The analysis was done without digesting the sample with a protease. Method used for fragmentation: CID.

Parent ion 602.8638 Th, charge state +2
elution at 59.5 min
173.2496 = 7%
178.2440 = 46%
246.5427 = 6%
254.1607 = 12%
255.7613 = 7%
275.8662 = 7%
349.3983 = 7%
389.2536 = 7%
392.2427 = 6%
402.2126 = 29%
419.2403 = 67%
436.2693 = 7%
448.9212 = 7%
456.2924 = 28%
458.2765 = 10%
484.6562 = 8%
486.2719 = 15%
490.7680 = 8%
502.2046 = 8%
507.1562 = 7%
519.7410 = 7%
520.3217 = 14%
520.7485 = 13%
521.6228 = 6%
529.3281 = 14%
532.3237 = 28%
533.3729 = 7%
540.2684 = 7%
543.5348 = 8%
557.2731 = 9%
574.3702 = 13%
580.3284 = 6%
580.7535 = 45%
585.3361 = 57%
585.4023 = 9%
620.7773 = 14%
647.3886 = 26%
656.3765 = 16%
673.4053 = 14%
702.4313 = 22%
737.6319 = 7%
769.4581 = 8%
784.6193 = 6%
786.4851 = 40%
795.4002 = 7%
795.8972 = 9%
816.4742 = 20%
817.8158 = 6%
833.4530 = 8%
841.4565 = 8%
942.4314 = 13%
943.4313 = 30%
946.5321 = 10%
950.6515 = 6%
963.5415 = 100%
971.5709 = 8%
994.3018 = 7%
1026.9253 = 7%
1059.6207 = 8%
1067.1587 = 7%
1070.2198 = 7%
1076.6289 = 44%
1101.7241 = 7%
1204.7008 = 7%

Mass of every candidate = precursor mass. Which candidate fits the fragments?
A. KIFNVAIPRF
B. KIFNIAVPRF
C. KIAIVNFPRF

A, sequence KIFNVAIPRF. b and y ion matches: 10 for A, 8 for B and 5 for C.

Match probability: 0.99
Ions assigned:
419.2403 y3
532.3237 y4
702.4313 y6
816.4742 y7
963.5415 y8
1076.6289 y9
389.2536 b3
673.4053 b6
786.4851 b7
520.3217 b9^2
402.2126 y3-17
486.2719 b4-17
585.3361 b5-17
656.3765 b6-17
769.4581 b7-17
254.1607 int. PR